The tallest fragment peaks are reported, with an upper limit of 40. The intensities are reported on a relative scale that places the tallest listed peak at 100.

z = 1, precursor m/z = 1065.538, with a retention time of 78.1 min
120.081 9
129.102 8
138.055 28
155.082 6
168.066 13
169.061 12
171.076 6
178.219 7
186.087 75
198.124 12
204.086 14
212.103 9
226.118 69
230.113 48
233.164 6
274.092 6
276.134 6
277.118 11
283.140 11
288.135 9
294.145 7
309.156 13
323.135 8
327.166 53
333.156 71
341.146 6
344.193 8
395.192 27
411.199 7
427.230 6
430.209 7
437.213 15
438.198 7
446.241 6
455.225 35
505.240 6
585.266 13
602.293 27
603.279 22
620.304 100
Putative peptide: GQFLPQTQF 99%
PTMs: none; Chemical formula: C50H72N12O14; Theoretical neutral mass: 1064.5291 Da; Bond coverage: 5 of 8; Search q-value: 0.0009; Taxon: Homo sapiens; Measured neutral mass: 1064.531 Da
Peak assignments: 120.081 is immonium F | 186.087 is b2 | 198.124 is internal PQ-28 | 212.103 is internal QT-18 | 226.118 is internal PQ | 230.113 is internal QT | 276.134 is y2-18 | 294.145 is y2 | 309.156 is internal PQT-18 | 327.166 is internal PQT | 333.156 is b3 | 395.192 is y3 | 446.241 is b4 | 455.225 is internal PQTQ | 505.240 is y4-18 | 602.293 is y5-18 | 603.279 is y5-17 | 620.304 is y5

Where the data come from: The material is from Homo sapiens. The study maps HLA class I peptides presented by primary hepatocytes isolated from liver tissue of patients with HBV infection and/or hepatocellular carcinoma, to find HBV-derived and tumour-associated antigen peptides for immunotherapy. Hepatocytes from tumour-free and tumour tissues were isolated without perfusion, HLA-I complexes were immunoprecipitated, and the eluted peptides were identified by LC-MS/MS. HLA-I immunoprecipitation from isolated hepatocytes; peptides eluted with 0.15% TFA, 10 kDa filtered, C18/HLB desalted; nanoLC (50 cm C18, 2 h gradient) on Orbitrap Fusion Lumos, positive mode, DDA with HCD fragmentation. Digestion: none; peptides measured without protease treatment. Tandem mass spectra were obtained on Orbitrap Fusion Lumos by means of HCD fragmentation.